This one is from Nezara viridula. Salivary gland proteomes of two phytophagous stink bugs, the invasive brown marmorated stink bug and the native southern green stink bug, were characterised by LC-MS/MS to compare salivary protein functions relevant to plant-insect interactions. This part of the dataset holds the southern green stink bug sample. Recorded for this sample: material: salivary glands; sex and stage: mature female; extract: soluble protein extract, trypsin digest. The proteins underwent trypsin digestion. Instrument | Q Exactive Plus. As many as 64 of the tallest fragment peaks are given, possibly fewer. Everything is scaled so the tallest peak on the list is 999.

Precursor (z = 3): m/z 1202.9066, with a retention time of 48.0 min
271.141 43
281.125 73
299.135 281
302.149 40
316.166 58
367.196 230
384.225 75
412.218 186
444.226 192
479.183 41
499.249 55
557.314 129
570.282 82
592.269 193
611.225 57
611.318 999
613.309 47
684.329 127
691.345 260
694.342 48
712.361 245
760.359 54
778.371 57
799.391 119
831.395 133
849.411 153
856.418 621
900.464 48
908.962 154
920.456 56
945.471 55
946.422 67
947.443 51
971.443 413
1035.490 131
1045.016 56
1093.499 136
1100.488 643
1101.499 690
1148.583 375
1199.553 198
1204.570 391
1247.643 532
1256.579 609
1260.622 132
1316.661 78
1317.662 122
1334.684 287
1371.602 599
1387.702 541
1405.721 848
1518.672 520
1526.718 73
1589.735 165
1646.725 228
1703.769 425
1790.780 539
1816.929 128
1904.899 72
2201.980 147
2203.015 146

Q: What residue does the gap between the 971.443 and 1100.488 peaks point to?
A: Here the gap is 129.045, a match for glutamate (E) with its residue mass of 129.043.

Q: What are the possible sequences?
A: {"LMAQIPHEDIVSAPSNLSGGAFDGVEDGSTPFGYK": 0.99}

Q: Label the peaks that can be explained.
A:
y3	367.196
y5	611.318
y6	712.361
y7	799.391
y8	856.418
y9	971.443
y10	1100.488
y11	1199.553
y12	1256.579
y13	1371.602
y14	1518.672
y16	1646.725
y17	1703.769
y18	1790.780
y22	2201.980
y22(2+)	1101.499
b3	316.166
b4	444.226
b5	557.314
b8	920.456
b9	1035.490
b10	1148.583
b11	1247.643
b12	1334.684
b13	1405.721
b17	1816.929
b17(2+)	908.962
b21(2+)	1045.016
b24(2+)	1204.570
y6-H2O	694.342
b12-H2O	1316.661
b12-NH3	1317.662
b13-H2O	1387.702
b17-NH3(2+)	900.464
PSN-H2O internal	281.125
PSN internal	299.135
PFG internal	302.149
PSNL internal	412.218
PSNLS internal	499.249
PHEDI internal	592.269

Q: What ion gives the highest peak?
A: mz=611.318; ion=y5; description=the last 5 residues (PFGYK), charge 1+

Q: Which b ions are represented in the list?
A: b3, b4, b5, b8, b9, b10, b11, b12, b13, b17, b21 and b24.

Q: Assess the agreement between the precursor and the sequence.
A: The theoretical m/z is 1202.9068, which gives an error of -0.1 ppm.

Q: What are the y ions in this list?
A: y3, y5, y6, y7, y8, y9, y10, y11, y12, y13, y14, y16, y17, y18 and y22.